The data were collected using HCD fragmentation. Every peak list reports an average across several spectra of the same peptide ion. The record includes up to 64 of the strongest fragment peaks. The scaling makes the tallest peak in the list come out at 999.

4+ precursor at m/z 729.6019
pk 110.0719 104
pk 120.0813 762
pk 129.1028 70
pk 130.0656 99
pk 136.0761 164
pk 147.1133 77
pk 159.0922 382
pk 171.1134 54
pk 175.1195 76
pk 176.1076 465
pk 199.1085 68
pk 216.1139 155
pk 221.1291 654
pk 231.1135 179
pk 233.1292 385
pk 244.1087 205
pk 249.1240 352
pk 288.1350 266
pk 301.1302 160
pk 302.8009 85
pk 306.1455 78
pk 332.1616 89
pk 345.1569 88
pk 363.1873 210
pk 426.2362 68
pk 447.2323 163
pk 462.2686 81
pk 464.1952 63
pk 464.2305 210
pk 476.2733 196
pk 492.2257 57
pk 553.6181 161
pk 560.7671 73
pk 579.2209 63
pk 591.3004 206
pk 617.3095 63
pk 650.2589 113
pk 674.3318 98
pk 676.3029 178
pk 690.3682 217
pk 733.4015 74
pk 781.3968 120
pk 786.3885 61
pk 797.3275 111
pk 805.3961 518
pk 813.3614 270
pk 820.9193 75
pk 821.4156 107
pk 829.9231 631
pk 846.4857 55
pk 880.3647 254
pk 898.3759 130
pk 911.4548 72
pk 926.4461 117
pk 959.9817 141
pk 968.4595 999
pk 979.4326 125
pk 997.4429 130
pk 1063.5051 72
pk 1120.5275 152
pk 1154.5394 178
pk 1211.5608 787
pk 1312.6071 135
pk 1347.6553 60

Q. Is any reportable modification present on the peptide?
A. Modifications to report: none.

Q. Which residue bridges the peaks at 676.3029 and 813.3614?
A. The residue matching the gap of 137.0585 is histidine (H), residue mass 137.0589.

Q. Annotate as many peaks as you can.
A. 120.0813: Imm-F; 829.9231: y16++; 813.3614: y8+; 880.3647: b7-H2O+; 676.3029: y7+; 136.0761: Imm-Y; 447.2323: y4+; 553.6181: y16+++; 301.1302: b2+; 1120.5275: y11+; 959.9817: y18++; 997.4429: b8+; 898.3759: b7+; 979.4326: b8-H2O+; 781.3968: y15++; 926.4461: y9+; 650.2589: b5+; 797.3275: b6+; 821.4156: y16-NH3++; 110.0719: Imm-H; 674.3318: y13++; 175.1195: y1+; 820.9193: y16-H2O++; 560.7671: y11++; 911.4548: y17++; 1063.5051: y10+; 426.2362: PTLN internal; 464.1952: b3+; 617.3095: y12++; 579.2209: b4+; 1347.6553: y13+

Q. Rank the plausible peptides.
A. YHYDAFTVPYPTLNLGHIHGGDASNR - firm, 99%

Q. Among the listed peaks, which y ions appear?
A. y1, y4, y7, y8, y9, y10, y11, y12, y13, y15, y16, y17 and y18.

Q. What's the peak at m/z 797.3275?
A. It is b6+ at m/z 797.3275: the first 6 residues (YHYDAF), charge 1+.